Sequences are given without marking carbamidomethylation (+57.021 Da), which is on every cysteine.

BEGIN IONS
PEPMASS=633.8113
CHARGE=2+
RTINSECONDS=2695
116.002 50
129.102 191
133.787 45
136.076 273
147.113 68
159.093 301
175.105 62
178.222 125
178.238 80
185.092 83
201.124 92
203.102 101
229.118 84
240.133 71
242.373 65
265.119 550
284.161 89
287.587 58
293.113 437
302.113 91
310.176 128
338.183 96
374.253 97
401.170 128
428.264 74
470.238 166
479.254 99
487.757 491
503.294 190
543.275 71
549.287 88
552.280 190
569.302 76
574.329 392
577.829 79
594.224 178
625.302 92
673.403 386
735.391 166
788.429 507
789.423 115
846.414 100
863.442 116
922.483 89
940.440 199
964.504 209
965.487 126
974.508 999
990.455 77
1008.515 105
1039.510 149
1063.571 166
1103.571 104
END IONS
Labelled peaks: [(147.113, "y1 +K"), (374.253, "y3 +AR"), (503.294, "y4 +E"), (574.329, "y5 +A"), (673.403, "y6 +V"), (788.429, "y7 +D"), (974.508, "y8 +W"), (487.757, "y8²⁺"), (552.280, "y9²⁺ +E"), (293.113, "b2 +YE"), (594.224, "b4 +WD"), (129.102, "y1-H2O"), (543.275, "y9-H2O²⁺"), (265.119, "a2"), (625.302, "parent-NH3²⁺"), (302.113, "internal WD"), (136.076, "Imm-Y"), (159.093, "Imm-W")]
Sequences that fit:
1) YEWDVAEARK [almost certain]
PTMs: none
Precursor error: +3.2 ppm
Bonds covered: 8 of 9
Neutral mass: 1265.608 Da
Stretches of unproven order: A8-R9

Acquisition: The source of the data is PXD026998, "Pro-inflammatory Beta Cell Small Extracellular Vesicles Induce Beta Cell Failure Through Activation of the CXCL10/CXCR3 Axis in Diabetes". The sample is from Mus musculus. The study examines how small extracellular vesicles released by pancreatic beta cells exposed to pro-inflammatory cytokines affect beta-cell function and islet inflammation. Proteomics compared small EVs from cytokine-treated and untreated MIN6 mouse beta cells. Proteins were cut into peptides with trypsin. The fragmentation method was HCD, and the measurements were made on Orbitrap Fusion Lumos.